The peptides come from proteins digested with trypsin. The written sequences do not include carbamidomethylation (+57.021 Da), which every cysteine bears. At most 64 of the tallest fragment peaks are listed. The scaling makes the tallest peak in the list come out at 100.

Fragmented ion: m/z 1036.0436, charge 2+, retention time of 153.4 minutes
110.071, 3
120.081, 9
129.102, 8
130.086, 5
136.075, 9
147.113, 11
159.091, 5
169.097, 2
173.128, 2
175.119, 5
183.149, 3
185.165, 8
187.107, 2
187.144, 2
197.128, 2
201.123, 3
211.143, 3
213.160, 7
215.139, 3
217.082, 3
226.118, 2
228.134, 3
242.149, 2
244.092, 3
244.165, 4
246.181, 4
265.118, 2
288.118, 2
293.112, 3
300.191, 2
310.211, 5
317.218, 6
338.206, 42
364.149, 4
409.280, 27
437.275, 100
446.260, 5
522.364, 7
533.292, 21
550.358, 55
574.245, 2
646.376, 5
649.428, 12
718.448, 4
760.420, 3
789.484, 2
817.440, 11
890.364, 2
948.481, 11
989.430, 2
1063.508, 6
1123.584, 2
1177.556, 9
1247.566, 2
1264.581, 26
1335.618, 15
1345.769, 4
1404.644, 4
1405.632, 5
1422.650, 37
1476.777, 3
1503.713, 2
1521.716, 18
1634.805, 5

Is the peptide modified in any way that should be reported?
Yes. To be listed: cyclisation to pyroglutamate on the N-terminus.

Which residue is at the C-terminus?
Lysine, i.e. K.

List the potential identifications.
#1 (pyro)-QIIVIVSASNDMGNISEAVK: 99%

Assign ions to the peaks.
129.102 y(1)-H2O
130.086 y(1)-NH3
147.113 y(1)
169.097 internal-VS-H2O
173.128 internal-IS-CO
185.165 internal-IV-CO
187.107 internal-VS
197.128 a(2)
201.123 internal-IS
213.160 internal-IV
217.082 internal-SE
228.134 internal-NI
246.181 y(2)
288.118 internal-SEA
300.191 y(3)-NH3
310.211 a(3)
317.218 y(3)
338.206 b(3)
409.280 a(4)
437.275 b(4)
446.260 y(4)
522.364 a(5)
533.292 y(5)
550.358 b(5)
646.376 y(6)
649.428 b(6)
718.448 b(7)-H2O
760.420 y(7)
789.484 b(8)-H2O
817.440 y(8)
948.481 y(9)
1063.508 y(10)
1177.556 y(11)
1247.566 y(12)-NH3
1264.581 y(12)
1335.618 y(13)
1404.644 y(14)-H2O
1405.632 y(14)-NH3
1422.650 y(14)
1503.713 y(15)-H2O
1521.716 y(15)
1634.805 y(16)

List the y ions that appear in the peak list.
y1, y2, y3, y4, y5, y6, y7, y8, y9, y10, y11, y12, y13, y14, y15 and y16.

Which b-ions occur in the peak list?
b3, b4, b5 and b6.

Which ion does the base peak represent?
The ion at m/z 437.275 is b(4), corresponding to the first 4 residues (QIIV), charge 1+.

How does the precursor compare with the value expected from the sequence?
Theoretical m/z = 1036.0406, thus error = +2.9 ppm.